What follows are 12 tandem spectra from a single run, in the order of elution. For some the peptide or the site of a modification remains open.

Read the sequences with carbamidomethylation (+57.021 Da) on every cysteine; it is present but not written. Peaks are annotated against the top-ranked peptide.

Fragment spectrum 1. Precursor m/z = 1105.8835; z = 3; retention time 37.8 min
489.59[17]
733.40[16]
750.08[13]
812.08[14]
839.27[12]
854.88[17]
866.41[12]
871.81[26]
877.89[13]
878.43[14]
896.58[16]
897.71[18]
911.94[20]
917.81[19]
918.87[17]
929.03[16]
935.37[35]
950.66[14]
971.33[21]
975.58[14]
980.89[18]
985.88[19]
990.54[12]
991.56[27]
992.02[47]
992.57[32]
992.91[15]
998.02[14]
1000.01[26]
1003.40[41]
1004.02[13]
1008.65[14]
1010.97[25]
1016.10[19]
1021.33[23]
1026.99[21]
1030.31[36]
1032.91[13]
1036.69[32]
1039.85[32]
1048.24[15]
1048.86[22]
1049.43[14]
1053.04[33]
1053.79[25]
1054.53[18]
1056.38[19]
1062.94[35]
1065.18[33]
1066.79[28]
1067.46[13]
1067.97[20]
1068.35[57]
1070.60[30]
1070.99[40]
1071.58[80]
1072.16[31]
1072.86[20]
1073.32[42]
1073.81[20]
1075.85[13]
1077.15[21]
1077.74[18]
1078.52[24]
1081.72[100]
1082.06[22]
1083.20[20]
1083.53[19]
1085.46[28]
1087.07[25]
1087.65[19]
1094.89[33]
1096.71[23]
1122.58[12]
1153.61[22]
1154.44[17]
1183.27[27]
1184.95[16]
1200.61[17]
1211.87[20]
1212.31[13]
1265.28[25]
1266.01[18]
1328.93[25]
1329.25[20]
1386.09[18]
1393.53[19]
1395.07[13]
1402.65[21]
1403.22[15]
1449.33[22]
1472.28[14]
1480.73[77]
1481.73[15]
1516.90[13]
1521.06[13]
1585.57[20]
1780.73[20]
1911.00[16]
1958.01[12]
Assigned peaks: no ion series assigned
Rank 1: no confident match

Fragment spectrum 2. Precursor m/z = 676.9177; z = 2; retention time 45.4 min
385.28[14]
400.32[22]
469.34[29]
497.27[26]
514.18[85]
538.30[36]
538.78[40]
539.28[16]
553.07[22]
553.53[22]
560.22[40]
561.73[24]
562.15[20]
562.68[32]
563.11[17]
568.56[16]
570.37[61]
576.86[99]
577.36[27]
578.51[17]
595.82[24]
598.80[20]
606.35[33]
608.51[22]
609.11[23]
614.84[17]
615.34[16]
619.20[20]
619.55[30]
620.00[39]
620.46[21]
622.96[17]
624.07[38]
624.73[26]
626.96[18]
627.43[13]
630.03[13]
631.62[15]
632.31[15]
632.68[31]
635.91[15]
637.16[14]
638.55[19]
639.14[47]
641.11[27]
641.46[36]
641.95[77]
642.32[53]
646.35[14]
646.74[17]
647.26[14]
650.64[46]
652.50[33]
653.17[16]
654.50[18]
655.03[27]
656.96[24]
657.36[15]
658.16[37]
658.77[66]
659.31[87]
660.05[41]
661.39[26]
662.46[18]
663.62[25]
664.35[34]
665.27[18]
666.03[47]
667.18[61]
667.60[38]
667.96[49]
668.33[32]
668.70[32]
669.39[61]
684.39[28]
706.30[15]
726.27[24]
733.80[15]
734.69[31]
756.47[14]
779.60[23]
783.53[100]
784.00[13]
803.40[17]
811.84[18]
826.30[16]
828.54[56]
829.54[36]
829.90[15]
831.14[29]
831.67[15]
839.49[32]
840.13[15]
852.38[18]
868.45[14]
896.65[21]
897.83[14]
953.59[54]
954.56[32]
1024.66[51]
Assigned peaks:
mz,ion
514.18,y(5)
627.43,y(6) +L
684.39,y(7) +G
783.53,y(8) +V
896.65,y(9) +I
953.59,y(10) +G
1024.66,y(11) +A
576.86,y(12)^2 +K
400.32,b(4)
570.37,b(6) +GI
669.39,b(7) +V
839.49,b(9) +GL
497.27,y(5)-NH3
897.83,y(9) 13C
954.56,y(10) 13C
Rank 1: SLKAGIVGLPNVGK 99%
Calculated monoisotopic mass: 1351.8187 Da

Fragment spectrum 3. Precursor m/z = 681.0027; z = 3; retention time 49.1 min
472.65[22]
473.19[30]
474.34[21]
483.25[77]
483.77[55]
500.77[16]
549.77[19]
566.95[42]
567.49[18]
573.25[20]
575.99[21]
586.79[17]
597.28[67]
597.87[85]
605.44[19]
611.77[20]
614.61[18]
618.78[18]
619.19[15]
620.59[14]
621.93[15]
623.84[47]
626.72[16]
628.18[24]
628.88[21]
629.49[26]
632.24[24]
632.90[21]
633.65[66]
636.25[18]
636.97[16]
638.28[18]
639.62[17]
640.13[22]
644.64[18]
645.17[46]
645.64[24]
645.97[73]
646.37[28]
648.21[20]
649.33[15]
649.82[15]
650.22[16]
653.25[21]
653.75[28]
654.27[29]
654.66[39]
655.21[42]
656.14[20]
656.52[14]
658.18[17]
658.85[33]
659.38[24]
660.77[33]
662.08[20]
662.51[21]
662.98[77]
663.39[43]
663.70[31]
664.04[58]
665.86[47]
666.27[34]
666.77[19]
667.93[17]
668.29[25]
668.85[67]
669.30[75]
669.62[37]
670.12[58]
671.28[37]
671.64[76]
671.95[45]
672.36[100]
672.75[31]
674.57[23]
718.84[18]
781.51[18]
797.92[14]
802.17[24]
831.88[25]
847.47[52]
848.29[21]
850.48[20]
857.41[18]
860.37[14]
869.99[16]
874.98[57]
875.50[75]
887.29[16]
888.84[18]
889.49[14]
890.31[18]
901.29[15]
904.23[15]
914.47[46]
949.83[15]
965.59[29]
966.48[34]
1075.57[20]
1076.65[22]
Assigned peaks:
mz,ion
781.51,y(6)
965.59,y(8) +PS
597.28,y(10)^2 +PM
632.90,y(11)^2 +A
914.47,y(16)^2
605.44,b(5)
847.47,b(8) +NGA
1075.57,b(10) +PM
586.79,b(11)^2 +P
850.48,y(15)^2 or y(7)-H2O
848.29,b(8) 13C
Rank 1: VLQTYNGAPMPSTEQTFR isolated at M+1 60%

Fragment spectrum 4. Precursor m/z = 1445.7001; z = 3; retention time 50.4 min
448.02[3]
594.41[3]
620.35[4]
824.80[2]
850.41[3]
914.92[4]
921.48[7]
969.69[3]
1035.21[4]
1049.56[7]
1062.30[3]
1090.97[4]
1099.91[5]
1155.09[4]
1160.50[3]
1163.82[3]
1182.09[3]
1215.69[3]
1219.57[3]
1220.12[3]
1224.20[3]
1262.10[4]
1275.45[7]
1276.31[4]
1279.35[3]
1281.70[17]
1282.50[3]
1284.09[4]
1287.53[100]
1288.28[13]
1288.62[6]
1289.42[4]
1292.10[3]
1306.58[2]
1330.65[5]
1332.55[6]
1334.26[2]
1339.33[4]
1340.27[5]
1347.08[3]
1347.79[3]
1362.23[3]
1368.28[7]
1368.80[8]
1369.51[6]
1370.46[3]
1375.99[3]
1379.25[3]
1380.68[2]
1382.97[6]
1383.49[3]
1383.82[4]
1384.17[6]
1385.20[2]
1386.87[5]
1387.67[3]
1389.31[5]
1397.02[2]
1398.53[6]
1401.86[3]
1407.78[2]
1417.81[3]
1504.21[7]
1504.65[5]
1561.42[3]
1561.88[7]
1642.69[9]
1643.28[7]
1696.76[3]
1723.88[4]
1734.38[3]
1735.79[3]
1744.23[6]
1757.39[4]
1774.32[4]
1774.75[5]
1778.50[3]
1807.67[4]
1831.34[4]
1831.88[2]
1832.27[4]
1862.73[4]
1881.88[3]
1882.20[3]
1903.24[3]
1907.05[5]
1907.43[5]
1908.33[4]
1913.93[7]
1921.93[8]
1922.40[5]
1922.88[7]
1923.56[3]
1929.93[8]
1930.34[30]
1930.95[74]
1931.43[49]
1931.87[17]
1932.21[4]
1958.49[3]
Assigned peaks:
mz,ion
594.41,y(6)
850.41,y(8) +QQ
921.48,y(9) +A
1049.56,y(10) +Q
1306.58,y(12) +QQ[Deamidated]
1219.57,y(21)^2
1347.79,y(23)^2 +QQ
1642.69,y(28)^2
1723.88,y(29)^2 +Y
1774.32,y(30)^2 +T
1831.34,y(31)^2 +N
1881.88,y(32)^2 +T
1930.34,y(33)^2 +P
1287.53,y(33)^3
1368.80,y(36)^3 +SGV
1907.05,b(33)^2
1281.70,y(33)-H2O^3 or y(33)-NH3^3
Rank 1: TMSGVPTNTYYNLQAQQQLQLQHQQQQQ[Deamidated]QAQQAAGGYR 25%; or TMSGVPTNTYYNLQAQQQLQLQHQQQQ[Deamidated]QQAQQAAGGYR 15%; or TMSGVPTNTYYNLQAQQQLQLQHQQQQQQ[Deamidated]AQQAAGGYR 10%; or TMSGVPTNTYYNLQAQQQ[Deamidated]LQLQHQQQQQQAQQAAGGYR 10%
Same sequence; the site is what is uncertain.

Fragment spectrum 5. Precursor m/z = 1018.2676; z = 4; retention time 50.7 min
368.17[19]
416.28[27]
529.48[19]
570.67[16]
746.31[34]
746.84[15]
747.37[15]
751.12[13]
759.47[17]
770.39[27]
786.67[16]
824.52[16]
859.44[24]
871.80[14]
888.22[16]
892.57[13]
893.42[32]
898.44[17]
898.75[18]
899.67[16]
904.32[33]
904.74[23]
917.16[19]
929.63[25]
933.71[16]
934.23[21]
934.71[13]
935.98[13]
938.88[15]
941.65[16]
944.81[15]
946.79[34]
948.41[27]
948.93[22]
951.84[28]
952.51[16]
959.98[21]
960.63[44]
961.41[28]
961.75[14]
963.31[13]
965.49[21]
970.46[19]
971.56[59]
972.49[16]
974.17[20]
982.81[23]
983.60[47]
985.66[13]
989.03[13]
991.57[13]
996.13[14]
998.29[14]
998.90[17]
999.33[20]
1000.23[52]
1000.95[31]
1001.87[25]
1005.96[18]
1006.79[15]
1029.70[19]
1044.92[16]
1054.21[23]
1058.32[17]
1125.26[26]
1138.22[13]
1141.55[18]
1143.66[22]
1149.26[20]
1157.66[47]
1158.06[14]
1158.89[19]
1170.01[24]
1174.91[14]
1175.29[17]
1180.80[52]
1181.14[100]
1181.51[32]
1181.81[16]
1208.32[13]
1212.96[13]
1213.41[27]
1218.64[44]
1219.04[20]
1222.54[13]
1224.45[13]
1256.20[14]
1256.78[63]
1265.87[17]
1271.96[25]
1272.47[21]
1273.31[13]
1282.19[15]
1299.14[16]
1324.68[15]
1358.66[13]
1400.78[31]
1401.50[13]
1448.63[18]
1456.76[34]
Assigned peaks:
mz,ion
416.28,y(3) +LQR
529.48,y(4) +L
770.39,y(6) +QL
898.75,y(7) +Q
1029.70,y(8) +M
1157.66,y(9) +Q
970.46,b(8)
888.22,b(15)^2
1208.32,b(20)^2
1456.76,b(24)^2
368.17,b(3)-H2O
Rank 1: EQQLQQSQHPQVSQQQQQQQQQQIQMQQLLLQR isolated at M+1 85%
Calculated monoisotopic mass: 4068.0308 Da

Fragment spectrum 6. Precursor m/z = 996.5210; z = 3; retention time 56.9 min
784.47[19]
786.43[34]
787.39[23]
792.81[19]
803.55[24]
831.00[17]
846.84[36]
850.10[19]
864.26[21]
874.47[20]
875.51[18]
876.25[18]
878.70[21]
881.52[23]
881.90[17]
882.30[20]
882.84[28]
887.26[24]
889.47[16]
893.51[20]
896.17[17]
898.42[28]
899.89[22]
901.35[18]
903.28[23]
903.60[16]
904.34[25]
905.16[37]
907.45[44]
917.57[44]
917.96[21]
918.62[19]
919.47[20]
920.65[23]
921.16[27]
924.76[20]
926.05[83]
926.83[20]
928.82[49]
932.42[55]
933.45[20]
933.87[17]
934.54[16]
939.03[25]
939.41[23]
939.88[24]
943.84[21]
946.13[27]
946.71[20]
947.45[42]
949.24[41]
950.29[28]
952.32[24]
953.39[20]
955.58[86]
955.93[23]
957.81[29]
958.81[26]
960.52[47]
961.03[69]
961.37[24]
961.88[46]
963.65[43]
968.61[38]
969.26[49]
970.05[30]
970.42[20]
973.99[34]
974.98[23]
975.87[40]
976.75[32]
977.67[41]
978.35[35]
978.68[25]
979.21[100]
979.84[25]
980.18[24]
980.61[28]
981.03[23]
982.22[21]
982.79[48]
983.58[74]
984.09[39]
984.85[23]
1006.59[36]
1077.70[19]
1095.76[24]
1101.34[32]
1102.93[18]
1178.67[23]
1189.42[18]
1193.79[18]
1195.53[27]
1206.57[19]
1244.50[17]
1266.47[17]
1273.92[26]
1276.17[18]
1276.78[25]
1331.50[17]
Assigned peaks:
mz,ion
786.43,y(8)
1006.59,y(10) +GY
1077.70,y(11) +A
1178.67,y(12) +T
926.05,y(27)^3
968.61,b(9)
905.16,b(17)^2
955.58,b(18)^2 +T
1101.34,b(21)^2 +AGY
Rank 1: NPDKLSVLTHCNTGSLATAGYGTALGVIR isolated at M+1 60%

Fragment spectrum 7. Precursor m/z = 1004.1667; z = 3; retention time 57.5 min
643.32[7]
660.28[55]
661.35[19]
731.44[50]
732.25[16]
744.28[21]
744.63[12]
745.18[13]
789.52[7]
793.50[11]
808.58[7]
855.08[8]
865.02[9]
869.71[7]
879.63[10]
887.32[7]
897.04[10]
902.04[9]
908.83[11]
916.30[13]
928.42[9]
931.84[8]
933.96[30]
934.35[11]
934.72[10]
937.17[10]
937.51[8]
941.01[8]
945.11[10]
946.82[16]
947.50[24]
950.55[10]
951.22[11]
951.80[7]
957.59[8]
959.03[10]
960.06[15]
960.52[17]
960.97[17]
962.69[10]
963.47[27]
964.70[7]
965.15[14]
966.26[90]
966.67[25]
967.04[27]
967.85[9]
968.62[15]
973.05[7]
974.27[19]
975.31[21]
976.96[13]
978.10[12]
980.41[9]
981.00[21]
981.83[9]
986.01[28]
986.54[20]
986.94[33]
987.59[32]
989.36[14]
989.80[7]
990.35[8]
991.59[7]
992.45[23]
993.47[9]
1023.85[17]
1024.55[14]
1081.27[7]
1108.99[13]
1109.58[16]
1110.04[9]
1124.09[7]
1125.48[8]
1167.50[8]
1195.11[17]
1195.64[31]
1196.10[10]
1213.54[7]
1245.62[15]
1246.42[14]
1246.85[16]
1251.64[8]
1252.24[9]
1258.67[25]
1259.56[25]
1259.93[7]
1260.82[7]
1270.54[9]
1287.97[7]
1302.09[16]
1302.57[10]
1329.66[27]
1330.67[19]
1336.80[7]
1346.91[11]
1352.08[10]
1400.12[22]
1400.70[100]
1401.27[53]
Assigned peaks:
mz,ion
989.36,y(9)
937.17,y(18)^2
980.41,y(19)^2 +S
1108.99,y(22)^2 +GIS
1195.11,y(24)^2 +GD
1251.64,y(25)^2 +L
1302.09,y(26)^2 +T
1400.12,y(28)^2 +PV
966.26,y(29)^3 +P
793.50,b(8)
963.47,b(10) +GI
660.28,b(7)-H2O
661.35,b(7)-H2O 13C
Rank 1: LPPVTLGDGISSSQSASGHQTAWFGAPGQR isolated at M+1 40%; or LPPVTLGDGISSSQ[Deamidated]SASGHQTAWFGAPGQR 35%; or LPPVTLGDGISSSQSASGHQ[Deamidated]TAWFGAPGQR 15%
The extra dalton could be deamidation or an isotope peak.

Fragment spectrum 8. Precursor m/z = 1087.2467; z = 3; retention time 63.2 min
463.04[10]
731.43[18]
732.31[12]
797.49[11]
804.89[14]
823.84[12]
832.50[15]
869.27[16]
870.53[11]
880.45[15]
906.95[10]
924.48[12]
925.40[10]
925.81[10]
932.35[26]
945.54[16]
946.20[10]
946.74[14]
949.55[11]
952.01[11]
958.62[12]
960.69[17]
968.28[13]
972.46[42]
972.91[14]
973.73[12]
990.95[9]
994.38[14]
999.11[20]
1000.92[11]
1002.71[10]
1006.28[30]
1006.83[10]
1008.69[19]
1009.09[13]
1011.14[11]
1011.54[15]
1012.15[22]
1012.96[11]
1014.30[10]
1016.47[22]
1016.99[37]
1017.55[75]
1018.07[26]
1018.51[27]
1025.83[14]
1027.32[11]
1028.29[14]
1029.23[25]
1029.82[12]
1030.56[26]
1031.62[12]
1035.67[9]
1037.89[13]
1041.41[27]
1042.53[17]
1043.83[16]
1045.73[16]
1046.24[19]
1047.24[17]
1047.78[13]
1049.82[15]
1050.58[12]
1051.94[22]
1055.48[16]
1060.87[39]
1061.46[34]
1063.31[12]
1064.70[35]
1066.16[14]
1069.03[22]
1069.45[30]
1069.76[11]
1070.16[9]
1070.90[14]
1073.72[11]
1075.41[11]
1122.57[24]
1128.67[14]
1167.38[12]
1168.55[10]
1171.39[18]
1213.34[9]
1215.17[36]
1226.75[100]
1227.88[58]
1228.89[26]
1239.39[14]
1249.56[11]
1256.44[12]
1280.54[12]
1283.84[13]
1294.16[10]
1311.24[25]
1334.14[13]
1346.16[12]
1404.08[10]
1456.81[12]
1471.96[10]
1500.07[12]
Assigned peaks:
mz,ion
731.43,y(7)
832.50,y(8) +T
945.54,y(9) +L
1016.47,y(10) +A
1226.75,y(12) +PI
906.95,y(17)^2
1012.15,y(19)^2 +PI
924.48,b(8)
960.69,b(17)^2
1016.99,b(18)^2 +I
1227.88,y(12) 13C
Rank 1: GIYEKGFEKPSPIQEESIPIALTGSDILAR isolated at M+1 55%; or GIYEKGFEKPSPIQ[Deamidated]EESIPIALTGSDILAR 15%
The extra dalton could be deamidation or an isotope peak.

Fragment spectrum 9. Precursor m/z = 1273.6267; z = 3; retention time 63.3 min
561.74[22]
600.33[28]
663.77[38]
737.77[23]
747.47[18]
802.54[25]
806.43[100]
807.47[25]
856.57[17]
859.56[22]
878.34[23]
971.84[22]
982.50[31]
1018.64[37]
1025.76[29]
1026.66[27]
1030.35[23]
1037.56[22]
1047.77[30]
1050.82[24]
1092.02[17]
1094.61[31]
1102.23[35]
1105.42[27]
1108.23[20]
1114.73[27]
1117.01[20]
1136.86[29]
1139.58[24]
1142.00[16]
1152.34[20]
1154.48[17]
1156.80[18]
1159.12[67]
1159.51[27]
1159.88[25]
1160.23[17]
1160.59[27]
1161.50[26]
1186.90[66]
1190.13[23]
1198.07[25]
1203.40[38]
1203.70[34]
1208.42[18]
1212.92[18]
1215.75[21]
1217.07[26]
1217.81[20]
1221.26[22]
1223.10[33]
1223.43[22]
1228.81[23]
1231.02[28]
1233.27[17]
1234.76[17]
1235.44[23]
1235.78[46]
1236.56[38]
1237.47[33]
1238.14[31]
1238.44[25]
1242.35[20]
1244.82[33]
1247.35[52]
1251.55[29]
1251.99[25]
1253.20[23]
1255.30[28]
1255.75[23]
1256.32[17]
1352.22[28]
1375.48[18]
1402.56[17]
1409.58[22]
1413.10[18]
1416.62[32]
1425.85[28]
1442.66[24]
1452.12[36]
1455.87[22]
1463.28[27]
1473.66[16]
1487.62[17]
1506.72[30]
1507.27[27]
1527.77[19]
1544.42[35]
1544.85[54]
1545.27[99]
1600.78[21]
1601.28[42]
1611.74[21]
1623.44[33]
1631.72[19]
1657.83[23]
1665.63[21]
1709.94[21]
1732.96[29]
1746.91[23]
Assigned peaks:
mz,ion
806.43,y(7)
1018.64,y(9) +PD
1473.66,y(14)
1352.22,y(25)^2
1416.62,y(26)^2 +E
1544.85,y(29)^2 +GAQ
1601.28,y(30)^2 +L
1203.40,b(11)
1247.35,b(22)^2
600.33,b(5)-H2O
1238.14,b(22)-H2O^2
859.56,b(8) or y(16)^2
1507.27,b(28)^2 or y(28)-H2O^2
807.47,y(7) 13C
Rank 1: IFVEELGAQESALLN[Deamidated]CTPKEDFGGGHPDPNLTYAK 50%; or IFVEELGAQESALLNCTPKEDFGGGHPDPNLTYAK isolated at M+1 35%
The extra dalton could be deamidation or an isotope peak.

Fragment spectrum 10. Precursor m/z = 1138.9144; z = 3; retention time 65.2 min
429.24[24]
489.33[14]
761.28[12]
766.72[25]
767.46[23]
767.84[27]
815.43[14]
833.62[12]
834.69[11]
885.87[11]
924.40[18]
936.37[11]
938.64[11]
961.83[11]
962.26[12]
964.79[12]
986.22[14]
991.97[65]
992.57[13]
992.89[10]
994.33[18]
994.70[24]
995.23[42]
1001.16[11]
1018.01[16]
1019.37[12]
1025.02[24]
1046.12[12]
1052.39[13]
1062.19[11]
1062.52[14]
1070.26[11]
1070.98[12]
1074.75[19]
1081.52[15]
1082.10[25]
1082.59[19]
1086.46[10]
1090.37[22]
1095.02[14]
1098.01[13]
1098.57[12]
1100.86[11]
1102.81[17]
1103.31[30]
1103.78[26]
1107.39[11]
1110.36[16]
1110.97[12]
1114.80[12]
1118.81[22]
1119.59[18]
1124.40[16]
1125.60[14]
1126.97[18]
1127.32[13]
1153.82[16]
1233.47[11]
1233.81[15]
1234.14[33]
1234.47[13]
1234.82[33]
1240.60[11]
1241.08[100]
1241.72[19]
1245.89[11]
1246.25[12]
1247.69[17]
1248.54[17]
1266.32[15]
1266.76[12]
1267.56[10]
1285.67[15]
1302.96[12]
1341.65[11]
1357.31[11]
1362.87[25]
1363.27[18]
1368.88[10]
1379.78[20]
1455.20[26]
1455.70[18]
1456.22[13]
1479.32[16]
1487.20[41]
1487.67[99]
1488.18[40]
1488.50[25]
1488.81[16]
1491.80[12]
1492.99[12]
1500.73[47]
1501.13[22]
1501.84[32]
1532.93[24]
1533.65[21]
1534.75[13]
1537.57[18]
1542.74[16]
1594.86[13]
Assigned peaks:
mz,ion
489.33,y(4)
761.28,y(7) +NSA
924.40,y(8) +Y
1052.39,y(9) +Q
1266.76,y(11) +LT
1379.78,y(12) +I
1542.74,y(13) +Y
1070.98,y(19)^2
1487.67,y(26)^2
991.97,y(26)^3
1018.01,b(18)^2
1074.75,b(19)^2 +I
1245.89,b(22)^2 +LTQ
Rank 1: LIDVPM[Oxidation]SNCINSGINKVYILTQYNSASLNR isolated at M+1 90%
Calculated monoisotopic mass: 3412.7119 Da; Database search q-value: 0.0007

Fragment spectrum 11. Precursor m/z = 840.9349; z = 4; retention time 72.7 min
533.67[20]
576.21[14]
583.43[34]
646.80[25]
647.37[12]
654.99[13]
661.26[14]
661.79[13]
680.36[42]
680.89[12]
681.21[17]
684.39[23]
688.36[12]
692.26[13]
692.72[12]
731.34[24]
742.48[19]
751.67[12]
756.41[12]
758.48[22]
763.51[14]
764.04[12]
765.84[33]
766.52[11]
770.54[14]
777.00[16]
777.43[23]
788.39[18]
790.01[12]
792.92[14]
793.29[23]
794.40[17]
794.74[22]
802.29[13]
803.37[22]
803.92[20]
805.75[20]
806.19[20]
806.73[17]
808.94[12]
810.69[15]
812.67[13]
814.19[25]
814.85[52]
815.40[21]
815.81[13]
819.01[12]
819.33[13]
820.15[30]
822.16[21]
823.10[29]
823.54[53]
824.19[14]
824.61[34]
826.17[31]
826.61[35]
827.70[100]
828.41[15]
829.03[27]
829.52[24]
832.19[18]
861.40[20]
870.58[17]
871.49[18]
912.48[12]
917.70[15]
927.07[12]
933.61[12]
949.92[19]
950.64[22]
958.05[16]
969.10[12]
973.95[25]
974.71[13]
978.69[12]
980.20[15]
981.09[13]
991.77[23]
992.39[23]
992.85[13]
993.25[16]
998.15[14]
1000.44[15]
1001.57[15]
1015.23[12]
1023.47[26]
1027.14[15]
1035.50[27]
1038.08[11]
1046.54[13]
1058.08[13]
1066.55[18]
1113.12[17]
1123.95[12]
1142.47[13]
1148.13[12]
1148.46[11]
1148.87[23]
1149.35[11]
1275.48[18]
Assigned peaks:
mz,ion
583.43,y(5)
684.39,y(6) +T
912.48,y(8) +VQ[Deamidated]
1066.55,y(10) +PG
870.58,y(16)^2
950.64,y(17)^2 +C
1046.54,b(9)
1148.13,b(20)^2
765.84,b(20)^3
826.17,y(15)-H2O^2
Rank 1: GFFEVTHDISNLTCADFLRAPGVQ[Deamidated]TPVIVR 40%; or GFFEVTHDISNLTCADFLR[Deamidated]APGVQTPVIVR 15%; or GFFEVTHDISN[Deamidated]LTCADFLRAPGVQTPVIVR 5%; or GFFEVTHDISNLTCADFLRAPGVQTPVIVR isolated at M+1 5%

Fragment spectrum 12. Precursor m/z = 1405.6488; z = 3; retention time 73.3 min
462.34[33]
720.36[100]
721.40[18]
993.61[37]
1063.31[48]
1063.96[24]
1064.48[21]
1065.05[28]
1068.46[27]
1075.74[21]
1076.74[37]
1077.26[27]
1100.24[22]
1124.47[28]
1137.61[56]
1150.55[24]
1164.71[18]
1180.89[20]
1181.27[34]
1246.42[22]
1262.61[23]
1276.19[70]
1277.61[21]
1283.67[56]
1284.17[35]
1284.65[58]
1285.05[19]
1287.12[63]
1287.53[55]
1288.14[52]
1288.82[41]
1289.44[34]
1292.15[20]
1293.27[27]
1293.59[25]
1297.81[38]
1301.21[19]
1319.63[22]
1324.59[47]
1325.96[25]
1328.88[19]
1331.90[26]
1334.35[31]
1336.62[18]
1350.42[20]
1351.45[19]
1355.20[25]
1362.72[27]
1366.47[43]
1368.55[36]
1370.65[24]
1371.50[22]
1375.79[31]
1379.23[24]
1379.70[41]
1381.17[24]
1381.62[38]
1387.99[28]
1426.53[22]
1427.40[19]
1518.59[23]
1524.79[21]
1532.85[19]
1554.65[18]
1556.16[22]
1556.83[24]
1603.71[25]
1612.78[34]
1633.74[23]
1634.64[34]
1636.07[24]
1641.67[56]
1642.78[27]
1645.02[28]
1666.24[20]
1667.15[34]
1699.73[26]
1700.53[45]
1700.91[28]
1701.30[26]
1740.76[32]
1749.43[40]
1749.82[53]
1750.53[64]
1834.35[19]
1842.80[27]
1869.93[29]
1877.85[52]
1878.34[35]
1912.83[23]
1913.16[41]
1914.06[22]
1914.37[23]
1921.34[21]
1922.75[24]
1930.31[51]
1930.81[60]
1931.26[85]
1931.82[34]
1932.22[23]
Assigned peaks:
mz,ion
462.34,y(4)
1554.65,y(14)
1641.67,y(15) +S
1077.26,y(20)^2
1370.65,y(25)^2
1556.16,y(28)^2 +NEQ
1634.64,y(30)^2 +GV
1699.73,y(31)^2 +M
1749.43,y(32)^2 +V
1930.31,y(35)^2 +PTY
1287.12,y(35)^3
1287.53,b(24)^2
1387.99,b(26)^2 +SN
1379.23,b(26)-H2O^2
1319.63,a(13)
1642.78,y(15) 13C
Rank 1: GADIPTYVMGVNEQDYGHDVAN[Deamidated]IISNASCTTNCLAPFAK 40%; or GADIPTYVMGVNEQDYGHDVANIISNASCTTN[Deamidated]CLAPFAK 10%; or GADIPTYVMGVN[Deamidated]EQDYGHDVANIISNASCTTNCLAPFAK 5%
Same sequence; the site is what is uncertain.

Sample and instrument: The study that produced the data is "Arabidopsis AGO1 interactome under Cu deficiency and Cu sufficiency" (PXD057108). Source organism: Arabidopsis thaliana. Sample details: strain: Col-0; material: seedlings; time: 12 days growth; extract: Strep-Tactin affinity purification of TST-AGO1 complexes. Digestion enzyme: trypsin. Mass spectrometer: Orbitrap Fusion. Fragmentation method: CID. Fragment m/z values are accurate only to about 0.5.